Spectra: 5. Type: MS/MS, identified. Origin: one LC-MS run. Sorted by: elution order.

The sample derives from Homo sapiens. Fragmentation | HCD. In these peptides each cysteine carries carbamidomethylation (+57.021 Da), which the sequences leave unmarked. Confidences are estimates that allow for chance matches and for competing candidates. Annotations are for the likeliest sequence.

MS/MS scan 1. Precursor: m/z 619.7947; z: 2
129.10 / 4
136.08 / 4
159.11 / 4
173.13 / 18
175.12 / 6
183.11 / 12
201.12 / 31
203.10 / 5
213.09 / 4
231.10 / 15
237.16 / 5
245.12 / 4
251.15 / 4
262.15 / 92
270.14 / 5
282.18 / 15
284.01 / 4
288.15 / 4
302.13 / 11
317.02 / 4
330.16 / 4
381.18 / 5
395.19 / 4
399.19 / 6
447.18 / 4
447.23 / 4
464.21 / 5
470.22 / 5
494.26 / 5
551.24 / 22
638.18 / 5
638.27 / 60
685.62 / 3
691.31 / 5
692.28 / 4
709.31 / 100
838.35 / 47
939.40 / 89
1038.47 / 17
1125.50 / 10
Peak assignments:
y1 +R 175.12
y2 +S 262.15
y4 +SD 464.21
y5 +S 551.24
y6 +S 638.27
y7 +A 709.31
y8 +E 838.35
y9 +T 939.40
y10 +V 1038.47
y11 +S 1125.50
b2 +LS 201.12
y2-NH3 245.12
y7-H2O 691.31
y7-NH3 692.28
b2-H2O 183.11
b3-H2O 282.18
a2 173.13
TE-CO internal 203.10
TE-H2O internal 213.09
TE internal 231.10
SVT-H2O internal 270.14
SVT internal 288.15
TEA internal 302.13
VTE internal 330.16
ID: LSVTEASSSDSR (0.99)
Organism: Homo sapiens

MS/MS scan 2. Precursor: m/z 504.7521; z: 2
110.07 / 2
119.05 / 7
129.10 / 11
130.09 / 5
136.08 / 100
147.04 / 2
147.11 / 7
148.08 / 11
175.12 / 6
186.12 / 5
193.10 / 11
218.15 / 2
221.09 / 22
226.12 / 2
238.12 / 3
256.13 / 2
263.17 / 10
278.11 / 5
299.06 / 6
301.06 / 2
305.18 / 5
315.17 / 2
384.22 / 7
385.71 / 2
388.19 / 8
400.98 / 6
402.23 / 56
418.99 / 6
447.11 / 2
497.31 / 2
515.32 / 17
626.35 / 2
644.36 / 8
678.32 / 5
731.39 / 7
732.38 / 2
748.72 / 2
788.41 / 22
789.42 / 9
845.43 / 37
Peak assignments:
y1 +K 147.11
y2 +A 218.15
y3 +S 305.18
y4 +P 402.23
y5 +L 515.32
y6 +E 644.36
y7 +S 731.39
y8 +G 788.41
y9 +G 845.43
b2 +YG 221.09
b3 +G 278.11
y1-H2O 129.10
y1-NH3 130.09
y4-H2O 384.22
y5-H2O 497.31
y6-H2O 626.35
y8-H2O²⁺ 385.71
a2 193.10
PSA-H2O internal 238.12
PSA internal 256.13
immonium Y 136.08
ID: YGGSELPSAK (0.99)
Organism: Homo sapiens

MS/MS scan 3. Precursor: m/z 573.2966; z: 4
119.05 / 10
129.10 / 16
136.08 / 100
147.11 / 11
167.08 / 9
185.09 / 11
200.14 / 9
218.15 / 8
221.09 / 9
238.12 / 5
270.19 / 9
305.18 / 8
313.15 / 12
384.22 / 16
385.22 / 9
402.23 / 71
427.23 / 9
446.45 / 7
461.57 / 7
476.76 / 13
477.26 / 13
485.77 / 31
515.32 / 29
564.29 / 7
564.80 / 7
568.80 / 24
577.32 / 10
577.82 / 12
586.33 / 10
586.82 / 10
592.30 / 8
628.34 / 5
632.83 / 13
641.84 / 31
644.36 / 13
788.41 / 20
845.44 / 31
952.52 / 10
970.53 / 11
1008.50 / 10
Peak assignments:
y1 +K 147.11
y2 +A 218.15
y3 +S 305.18
y4 +P 402.23
y5 +L 515.32
y6 +E 644.36
y8 +GS 788.41
y9 +G 845.44
y10 +Y 1008.50
b2 +RI 270.19
b8 970.53
b8²⁺ 485.77
b11²⁺ +PSQ 641.84
y1-H2O 129.10
y2-H2O 200.14
y4-H2O 384.22
b8-H2O 952.52
b8-H2O²⁺ 476.76
b11-H2O²⁺ 632.83
SP-H2O internal 167.08
SP internal 185.09
YG internal 221.09
PSQ internal 313.15
immonium Y 136.08
b8-H2O²⁺ iso1 477.26
ID: RIKEEQVSPSQYGGSELPSAK (0.99)
Organism: Homo sapiens

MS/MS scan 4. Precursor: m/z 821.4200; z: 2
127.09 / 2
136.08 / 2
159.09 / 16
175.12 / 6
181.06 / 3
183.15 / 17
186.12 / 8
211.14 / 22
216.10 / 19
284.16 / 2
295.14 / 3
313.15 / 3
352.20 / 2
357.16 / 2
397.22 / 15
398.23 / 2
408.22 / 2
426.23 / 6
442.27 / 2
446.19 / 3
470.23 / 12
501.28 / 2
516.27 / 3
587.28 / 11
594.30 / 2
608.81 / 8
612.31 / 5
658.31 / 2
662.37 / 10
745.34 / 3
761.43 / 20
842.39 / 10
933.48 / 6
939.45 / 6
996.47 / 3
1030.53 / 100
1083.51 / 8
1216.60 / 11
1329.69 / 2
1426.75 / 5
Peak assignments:
y1 +R 175.12
y4 +GPL 442.27
y6 +GY 662.37
y7 +V 761.43
y9 +GD 933.48
y10 +P 1030.53
y11 +W 1216.60
y11²⁺ 608.81
y12 +L 1329.69
y13 +P 1426.75
b2 +SQ 216.10
b3 +P 313.15
b4 +L 426.23
b5 +W 612.31
b3-H2O 295.14
b4-H2O 408.22
b5-H2O 594.30
PL-CO internal 183.15
PL internal 211.14
PLW internal 397.22
immonium Y 136.08
immonium W 159.09
ID: SQPLWPGDVGYGPLR (0.99)
Organism: Homo sapiens

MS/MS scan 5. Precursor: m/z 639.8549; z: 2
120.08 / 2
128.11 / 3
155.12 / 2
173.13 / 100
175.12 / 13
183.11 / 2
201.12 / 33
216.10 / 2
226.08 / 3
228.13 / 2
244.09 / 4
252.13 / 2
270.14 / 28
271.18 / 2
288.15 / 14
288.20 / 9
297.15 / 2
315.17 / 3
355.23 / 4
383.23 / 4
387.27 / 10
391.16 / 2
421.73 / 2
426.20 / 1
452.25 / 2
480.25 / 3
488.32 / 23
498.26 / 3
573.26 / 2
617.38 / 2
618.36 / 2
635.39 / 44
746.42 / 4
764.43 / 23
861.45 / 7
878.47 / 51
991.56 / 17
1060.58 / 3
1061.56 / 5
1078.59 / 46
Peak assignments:
y1 +R 175.12
y2 +I 288.20
y3 +V 387.27
y4 +T 488.32
y5 +F 635.39
y6 +E 764.43
y7 +N 878.47
y8 +L 991.56
y9 +S 1078.59
b2 +SL 201.12
b3 +S 288.15
y2-NH3 271.18
y5-H2O 617.38
y5-NH3 618.36
y6-H2O 746.42
y7-NH3 861.45
y9-H2O 1060.58
y9-NH3 1061.56
b2-H2O 183.11
b3-H2O 270.14
b4-H2O 383.23
b5-NH3 498.26
a2 173.13
NE-CO internal 216.10
NE-H2O internal 226.08
LN internal 228.13
NE internal 244.09
SLN-H2O internal 297.15
SLN internal 315.17
NEF internal 391.16
immonium F 120.08
ID: SLSLNEFTVIR (0.99)
Organism: Homo sapiens